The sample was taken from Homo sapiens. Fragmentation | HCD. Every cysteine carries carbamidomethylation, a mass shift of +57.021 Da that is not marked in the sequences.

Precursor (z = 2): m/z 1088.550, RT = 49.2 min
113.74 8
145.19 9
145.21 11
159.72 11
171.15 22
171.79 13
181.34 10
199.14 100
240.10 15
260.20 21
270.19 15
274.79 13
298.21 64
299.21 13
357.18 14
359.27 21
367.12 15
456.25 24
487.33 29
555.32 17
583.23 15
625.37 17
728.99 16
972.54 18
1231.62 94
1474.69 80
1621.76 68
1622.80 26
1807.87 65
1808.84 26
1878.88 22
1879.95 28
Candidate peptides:
1) VVVAGEFDQGSDEENIQVLK | strong
Matched intensity: 62%
Explained peaks: a2 171.15 | b2 199.14 | y2 260.20 | b3 298.21 | ENI internal 357.18 | y3 359.27 | y4 487.33 | b6 555.32 | y8 972.54 | y11 1231.62 | y13 1474.69 | y14 1621.76 | y17 1878.88